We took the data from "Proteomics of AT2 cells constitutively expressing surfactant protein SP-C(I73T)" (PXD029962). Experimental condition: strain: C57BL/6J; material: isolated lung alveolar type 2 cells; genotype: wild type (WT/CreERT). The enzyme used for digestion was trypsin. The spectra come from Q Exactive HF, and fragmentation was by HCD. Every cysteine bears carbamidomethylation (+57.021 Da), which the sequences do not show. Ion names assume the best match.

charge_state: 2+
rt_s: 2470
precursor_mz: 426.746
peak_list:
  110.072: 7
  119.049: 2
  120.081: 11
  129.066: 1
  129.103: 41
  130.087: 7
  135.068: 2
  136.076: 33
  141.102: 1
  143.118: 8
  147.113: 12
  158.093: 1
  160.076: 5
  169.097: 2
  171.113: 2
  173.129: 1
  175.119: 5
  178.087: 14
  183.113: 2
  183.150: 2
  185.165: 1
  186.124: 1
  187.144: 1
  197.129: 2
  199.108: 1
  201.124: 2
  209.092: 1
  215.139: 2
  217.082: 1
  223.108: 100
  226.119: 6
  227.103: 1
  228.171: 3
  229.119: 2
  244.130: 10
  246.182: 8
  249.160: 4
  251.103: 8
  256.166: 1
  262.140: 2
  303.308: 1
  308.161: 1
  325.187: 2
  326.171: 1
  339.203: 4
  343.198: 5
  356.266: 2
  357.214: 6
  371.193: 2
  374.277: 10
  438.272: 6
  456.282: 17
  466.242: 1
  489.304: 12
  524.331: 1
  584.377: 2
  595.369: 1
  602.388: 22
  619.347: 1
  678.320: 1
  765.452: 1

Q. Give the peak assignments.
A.
y1 +K: 147.113
y2 +V: 246.182
y3 +K: 374.277
y4 +D: 489.304
y5 +L: 602.388
y6 +Y: 765.452
b2 +SY: 251.103
y1-H2O: 129.103
y1-NH3: 130.087
y2-H2O: 228.171
y3-H2O: 356.266
y5-H2O: 584.377
a2: 223.108
internal LD-CO: 201.124
internal LD: 229.119
internal DK: 244.130
internal DKV: 343.198
internal LDK: 357.214
internal LDKV: 456.282
imm. Y: 136.076

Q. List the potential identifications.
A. SYLDKVK
Est. probability: 0.99

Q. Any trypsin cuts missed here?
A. The sequence shows 1: after K5.

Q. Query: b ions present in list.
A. b2.